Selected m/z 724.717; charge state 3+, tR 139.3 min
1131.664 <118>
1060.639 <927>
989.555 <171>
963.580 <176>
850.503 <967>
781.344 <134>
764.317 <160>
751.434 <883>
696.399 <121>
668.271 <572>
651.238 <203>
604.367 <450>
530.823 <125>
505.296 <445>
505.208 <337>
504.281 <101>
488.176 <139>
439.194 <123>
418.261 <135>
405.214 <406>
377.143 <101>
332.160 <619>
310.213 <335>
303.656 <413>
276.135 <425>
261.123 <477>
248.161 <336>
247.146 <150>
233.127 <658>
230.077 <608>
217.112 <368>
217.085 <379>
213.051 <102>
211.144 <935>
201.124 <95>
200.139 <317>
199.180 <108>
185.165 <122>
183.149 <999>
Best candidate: DNFQYIPYAPIVFVSAVTK
Posterior probability: 99%
Mods: none
Calculated monoisotopic mass: 2171.1303 Da
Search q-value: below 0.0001
Species: Streptococcus mutans
Measured neutral mass: 2171.129 Da
Residues the ladder does not order: D1-N2, P7-Y8, A16-V17, T18-K19
Fragment annotation:
1131.664 <118> y_11
1060.639 <927> y_10
989.555 <171> ?
963.580 <176> y_9
850.503 <967> y_8
781.344 <134> b_6
764.317 <160> b_6-NH3
751.434 <883> y_7
696.399 <121> y_13^2+
668.271 <572> b_5
651.238 <203> b_5-NH3
604.367 <450> y_6
530.823 <125> y_10^2+
505.296 <445> y_5
505.208 <337> b_4
504.281 <101> ?
488.176 <139> b_4-NH3
439.194 <123> internal FQY
418.261 <135> y_4
405.214 <406> internal QYI
377.143 <101> b_3
332.160 <619> internal PYA
310.213 <335> internal PIV
303.656 <413> ?
276.135 <425> internal FQ
261.123 <477> internal PY
248.161 <336> y_2
247.146 <150> internal VF
233.127 <658> internal PY-CO
230.077 <608> b_2
217.112 <368> ?
217.085 <379> ?
213.051 <102> b_2-NH3
211.144 <935> internal IP
201.124 <95> y_4-NH3^2+
200.139 <317> ?
199.180 <108> ?
185.165 <122> ?
183.149 <999> internal IP-CO

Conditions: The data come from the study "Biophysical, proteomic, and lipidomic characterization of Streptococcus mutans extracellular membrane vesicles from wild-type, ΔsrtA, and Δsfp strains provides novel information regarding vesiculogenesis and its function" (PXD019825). The sample was sourced from Streptococcus mutans serotype C. Recorded for this sample: material: cytoplasmic membrane; medium: Terleckyj defined medium; genotype: wild type. Proteins were digested with trypsin. These spectra were measured on Q Exactive HF.